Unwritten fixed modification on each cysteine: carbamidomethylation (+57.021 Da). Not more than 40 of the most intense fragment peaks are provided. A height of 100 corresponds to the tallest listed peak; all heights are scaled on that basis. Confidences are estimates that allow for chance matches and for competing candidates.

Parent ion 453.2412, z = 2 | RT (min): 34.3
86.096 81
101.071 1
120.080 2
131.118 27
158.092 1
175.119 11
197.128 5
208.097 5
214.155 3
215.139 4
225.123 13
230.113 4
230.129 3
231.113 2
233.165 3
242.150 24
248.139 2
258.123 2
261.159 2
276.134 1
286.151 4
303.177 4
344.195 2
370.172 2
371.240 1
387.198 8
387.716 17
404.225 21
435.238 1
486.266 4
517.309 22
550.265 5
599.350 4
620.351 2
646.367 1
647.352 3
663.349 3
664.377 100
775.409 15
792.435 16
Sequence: EIIDM[+15.9949]LR
Estimated probability: 0.99
PTMs: oxidation on M5 | Error: -1.1 ppm | Explained intensity: 30% | Cleavages seen: 4 of 6 | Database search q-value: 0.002 | Source protein: 2-amino-3-ketobutyrate coenzyme A ligase (kbl, A0A2G9II59) | Organism: Prevotella intermedia | Precursor neutral mass: 904.468 Da | Order not shown by the fragments: E1-I2, M5-L6
Assignments: y1 +R (175.119), y3 +M[+15.9949]L (435.238), y4 +D (550.265), y5 +I (663.349), y1-NH3 (158.092), y3-CH4SO (371.240), y4-CH4SO (486.266), y5-CH4SO (599.350), b2-H2O (225.123), a2 (215.139), imm(L/I) (86.096)

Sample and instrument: Taxonomy: Prevotella intermedia ATCC 25611 = DSM 20706. Conditions of this sample: strain: ATCC 25611. The digestion used trypsin. The peptides were measured on Orbitrap Fusion Lumos.